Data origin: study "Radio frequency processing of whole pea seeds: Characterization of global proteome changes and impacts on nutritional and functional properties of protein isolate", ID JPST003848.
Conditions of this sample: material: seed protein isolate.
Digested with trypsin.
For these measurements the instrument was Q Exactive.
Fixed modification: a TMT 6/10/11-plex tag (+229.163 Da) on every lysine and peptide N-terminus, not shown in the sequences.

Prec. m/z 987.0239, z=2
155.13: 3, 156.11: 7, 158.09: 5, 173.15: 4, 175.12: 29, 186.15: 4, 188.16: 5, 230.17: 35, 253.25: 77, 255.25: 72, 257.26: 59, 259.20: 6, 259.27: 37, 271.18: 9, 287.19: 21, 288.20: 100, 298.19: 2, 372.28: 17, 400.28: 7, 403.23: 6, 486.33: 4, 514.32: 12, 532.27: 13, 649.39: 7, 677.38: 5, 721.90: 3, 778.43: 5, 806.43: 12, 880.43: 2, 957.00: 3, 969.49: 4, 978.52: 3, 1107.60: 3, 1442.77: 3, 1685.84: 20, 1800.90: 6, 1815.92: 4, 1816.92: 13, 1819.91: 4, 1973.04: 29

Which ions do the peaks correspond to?
m/z 158.09: y(1)-NH3
m/z 175.12: y(1)
m/z 230.17: intact tag
m/z 259.20: a(1)
m/z 271.18: y(2)-NH3
m/z 287.19: b(1)
m/z 288.20: y(2)
m/z 372.28: a(2)
m/z 400.28: b(2)
m/z 403.23: y(3)
m/z 486.33: a(3)
m/z 514.32: b(3)
m/z 532.27: y(4)
m/z 649.39: a(4)
m/z 677.38: b(4)
m/z 778.43: a(5)
m/z 806.43: b(5)
m/z 969.49: b(6)
m/z 1685.84: b(10)
m/z 1973.04: parent

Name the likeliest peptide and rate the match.
1) GINYEYKDEDLR (confident, 99%)

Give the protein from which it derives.
Glutathione S-transferase (KIW84_010133, A0A9D4YMK6, Pisum sativum), residues 27 to 38.

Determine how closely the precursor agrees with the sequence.
By calculation the m/z is 987.0227, which means an error of +1.3 ppm.

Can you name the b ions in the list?
b1, b2, b3, b4, b5, b6 and b10.